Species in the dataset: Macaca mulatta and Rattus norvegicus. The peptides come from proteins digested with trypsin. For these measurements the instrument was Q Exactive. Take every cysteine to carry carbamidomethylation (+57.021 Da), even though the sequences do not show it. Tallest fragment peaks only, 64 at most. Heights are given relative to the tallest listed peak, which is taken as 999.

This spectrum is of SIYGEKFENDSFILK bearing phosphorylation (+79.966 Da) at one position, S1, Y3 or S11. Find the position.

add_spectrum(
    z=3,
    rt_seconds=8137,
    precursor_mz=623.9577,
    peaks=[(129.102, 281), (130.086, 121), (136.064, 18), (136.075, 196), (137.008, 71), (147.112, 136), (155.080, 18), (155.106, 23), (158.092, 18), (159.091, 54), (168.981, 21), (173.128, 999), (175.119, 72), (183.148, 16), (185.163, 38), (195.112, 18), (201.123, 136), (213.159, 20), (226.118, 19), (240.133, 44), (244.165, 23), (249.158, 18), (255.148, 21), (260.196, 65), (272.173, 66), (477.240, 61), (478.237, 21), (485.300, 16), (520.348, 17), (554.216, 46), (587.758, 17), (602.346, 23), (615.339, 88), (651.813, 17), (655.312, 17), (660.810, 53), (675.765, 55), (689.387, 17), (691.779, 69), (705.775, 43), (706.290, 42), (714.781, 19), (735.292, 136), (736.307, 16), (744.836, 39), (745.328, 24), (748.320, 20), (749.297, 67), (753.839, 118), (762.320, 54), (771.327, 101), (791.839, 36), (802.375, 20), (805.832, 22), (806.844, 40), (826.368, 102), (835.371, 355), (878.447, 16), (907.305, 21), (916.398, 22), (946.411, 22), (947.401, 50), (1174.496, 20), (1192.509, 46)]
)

It is on S11, making the peptide SIYGEKFENDS(ph)FILK. When tested against y10^2+ at 660.810, y12^2+ at 753.839 and y9 at 1192.509, the placement at S11 holds and the placement at Y3 does not. What is seen for b2 at 201.123, y12^2+ at 753.839 and y13^2+ at 835.371 fits S11 and does not fit S1.

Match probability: 99%
Annotated peaks: 129.102 y1-H2O; 130.086 y1-NH3; 136.075 imm. Y; 147.112 y1; 173.128 a2; 201.123 b2; 260.196 y2; 520.348 y4; 587.758 y9-H2O^2+; 651.813 y10-H2O^2+; 660.810 y10^2+; 675.765 b11^2+; 744.836 y12-H2O^2+; 745.328 y12-NH3^2+; 749.297 b12^2+; 753.839 y12^2+; 802.375 y6; 805.832 b13^2+; 826.368 y13-H2O^2+; 835.371 y13^2+; 916.398 y7; 1174.496 y9-H2O; 1192.509 y9